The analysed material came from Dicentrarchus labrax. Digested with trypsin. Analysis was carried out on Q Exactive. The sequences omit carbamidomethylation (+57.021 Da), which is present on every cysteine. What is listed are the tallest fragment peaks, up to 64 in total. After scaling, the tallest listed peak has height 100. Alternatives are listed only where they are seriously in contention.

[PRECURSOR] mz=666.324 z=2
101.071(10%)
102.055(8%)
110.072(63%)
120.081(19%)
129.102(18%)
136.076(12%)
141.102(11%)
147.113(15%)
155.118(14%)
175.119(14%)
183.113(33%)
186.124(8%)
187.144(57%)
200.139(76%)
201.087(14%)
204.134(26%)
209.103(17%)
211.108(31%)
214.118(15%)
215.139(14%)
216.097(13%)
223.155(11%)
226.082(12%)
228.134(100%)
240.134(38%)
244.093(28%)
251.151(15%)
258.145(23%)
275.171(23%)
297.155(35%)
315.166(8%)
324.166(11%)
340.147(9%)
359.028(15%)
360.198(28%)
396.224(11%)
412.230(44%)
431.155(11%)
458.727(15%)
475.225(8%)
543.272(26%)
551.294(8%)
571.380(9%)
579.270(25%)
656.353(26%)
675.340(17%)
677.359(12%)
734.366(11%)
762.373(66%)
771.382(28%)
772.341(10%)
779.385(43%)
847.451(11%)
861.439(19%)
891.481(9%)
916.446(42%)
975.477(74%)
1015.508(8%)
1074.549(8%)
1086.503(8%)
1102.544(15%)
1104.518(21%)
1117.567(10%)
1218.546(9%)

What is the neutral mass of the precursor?
(m/z − 1.00728) × 2 = 1330.633 Da.

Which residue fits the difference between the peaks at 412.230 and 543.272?
Taking the difference yields 131.042, in agreement with methionine (M), residue mass 131.040.

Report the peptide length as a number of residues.
12 residues long.

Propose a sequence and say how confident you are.
INEGFDLMHAGK (very strong, 99%)

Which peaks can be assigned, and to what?
mz,ion
102.055,immonium E
110.072,immonium H
120.081,immonium F
129.102,y1-H2O
147.113,y1
186.124,y2-H2O
200.139,a2
204.134,y2
209.103,int HA
211.108,b2-NH3
216.097,int NE-CO
226.082,int NE-H2O
228.134,b2
244.093,int NE
258.145,y3-NH3
275.171,y3
340.147,b3-NH3
412.230,y4
543.272,y5
656.353,y6
771.382,y7
975.477,y9
1086.503,y10-H2O
1104.518,y10

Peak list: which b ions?
b2.